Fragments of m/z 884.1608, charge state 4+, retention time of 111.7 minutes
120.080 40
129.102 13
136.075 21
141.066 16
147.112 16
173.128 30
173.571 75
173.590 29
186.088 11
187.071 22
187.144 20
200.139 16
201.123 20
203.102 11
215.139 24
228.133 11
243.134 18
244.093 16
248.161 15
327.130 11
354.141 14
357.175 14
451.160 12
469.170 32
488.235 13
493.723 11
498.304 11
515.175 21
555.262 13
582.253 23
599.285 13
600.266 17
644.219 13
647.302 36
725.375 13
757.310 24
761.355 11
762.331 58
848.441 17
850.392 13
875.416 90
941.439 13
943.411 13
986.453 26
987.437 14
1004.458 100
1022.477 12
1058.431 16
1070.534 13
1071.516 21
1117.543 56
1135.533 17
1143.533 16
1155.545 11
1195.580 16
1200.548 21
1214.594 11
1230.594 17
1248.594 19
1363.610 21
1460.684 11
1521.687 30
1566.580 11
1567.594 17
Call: GGAGENLENTMAAFQHAVTIGTDMLELDC[Methylthio]HITK
Confidence: 0.99
Monoisotopic mass: 3532.6095 Da | Precursor mass error: +1.3 ppm | Intensity explained: 68% | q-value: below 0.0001 | Source protein: Lysophospholipase D GDPD1 (Gdpd1, Q9CRY7) | Residues: 47-79 | Measured neutral mass: 3532.614 Da
Matched peaks: immonium F = 120.080, y1-H2O = 129.102, y1 = 147.112, internal VT-CO = 173.128, b3 = 186.088, internal GE = 187.071, internal TI-CO = 187.144, internal NL-CO = 200.139, internal VT = 201.123, internal TI = 215.139, internal NL = 228.133, internal LE = 243.134, internal EN = 244.093, y2 = 248.161, b5-H2O = 354.141, b6-NH3 = 469.170, y8-H2O 2+ = 493.723, y4 = 498.304, internal LDC[Methylthio]H = 515.175, b7-NH3 = 582.253, b7 = 599.285, y5 = 647.302, y13 2+ = 761.355, y6 = 762.331, b17 2+ = 850.392, y7 = 875.416, b19-H2O 2+ = 941.439, b10 = 943.411, y8-H2O = 986.453, y8-NH3 = 987.437, y8 = 1004.458, y9 = 1117.543, b23 2+ = 1143.533, b24-NH3 2+ = 1200.548, y22 2+ = 1230.594, y10 = 1248.594, b14 = 1363.610, y13 = 1521.687

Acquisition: Sample origin: Mus musculus. The sample: material: lacrimal gland; strain: NOR/LtJ (NOD-derived); health: Sjögren's disease model (dry eye); time: 38 weeks of age; extract: urea lysate, S-Trap tryptic digest. Digest: trypsin. For these measurements the instrument was Orbitrap Fusion ETD and fragmentation was done by HCD.